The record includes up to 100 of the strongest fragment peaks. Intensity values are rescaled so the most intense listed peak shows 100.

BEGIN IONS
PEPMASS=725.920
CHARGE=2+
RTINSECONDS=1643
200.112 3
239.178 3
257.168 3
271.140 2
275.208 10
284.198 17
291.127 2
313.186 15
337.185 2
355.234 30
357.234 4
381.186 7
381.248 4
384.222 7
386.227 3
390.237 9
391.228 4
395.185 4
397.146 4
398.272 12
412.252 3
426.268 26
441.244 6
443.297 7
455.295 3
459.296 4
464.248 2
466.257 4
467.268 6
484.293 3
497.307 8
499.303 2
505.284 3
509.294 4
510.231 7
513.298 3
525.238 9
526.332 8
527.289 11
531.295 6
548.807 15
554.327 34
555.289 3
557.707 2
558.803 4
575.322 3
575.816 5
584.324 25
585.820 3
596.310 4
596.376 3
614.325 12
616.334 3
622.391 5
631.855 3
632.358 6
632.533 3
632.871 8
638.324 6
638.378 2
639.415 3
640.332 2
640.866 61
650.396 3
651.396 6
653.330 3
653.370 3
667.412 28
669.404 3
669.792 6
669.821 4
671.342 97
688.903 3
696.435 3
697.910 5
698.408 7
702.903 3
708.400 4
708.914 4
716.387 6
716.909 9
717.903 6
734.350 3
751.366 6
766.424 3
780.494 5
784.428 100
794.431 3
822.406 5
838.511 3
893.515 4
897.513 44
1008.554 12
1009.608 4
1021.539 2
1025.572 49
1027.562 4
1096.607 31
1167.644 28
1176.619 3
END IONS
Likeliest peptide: GILAAQIIGSHDKK [99%]
Calculated monoisotopic mass: 1449.8304 Da
Explained intensity: 75%
Bonds covered: 11 of 13
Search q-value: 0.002
Precursor neutral mass: 1449.825 Da
Peptide ends: one end was not made by the enzyme
Labelled peaks:
ion	m/z
int AAQ	271.140
y2	275.208
b3	284.198
int AQI	313.186
b4	355.234
int HDK	381.186
int LAAQ	384.222
y3	390.237
int GSHD	397.146
a5	398.272
int QIIG	412.252
b5	426.268
a6	526.332
y4	527.289
y10++	548.807
b6	554.327
y11-H2O++	575.322
y11-NH3++	575.816
y11++	584.324
y5-H2O	596.310
y5	614.325
y12-H2O++	631.855
y12-NH3++	632.358
a7	639.415
y12++	640.866
y6-H2O	653.330
b7	667.412
y6	671.342
y13-NH3++	688.903
parent-H2O++	716.909
y7-H2O	766.424
b8	780.494
y7	784.428
y8	897.513
y9-NH3	1008.554
y9	1025.572
y10	1096.607
y11	1167.644
b12	1176.619

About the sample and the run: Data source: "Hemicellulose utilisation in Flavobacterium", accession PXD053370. Sample species: Flavobacterium sp. F52. Recorded for this sample: strain: DSM2064 (UW101); material: whole cells; medium: minimal A medium with xyloglucan. Peptides were generated by digestion with trypsin. MS used: Orbitrap Fusion.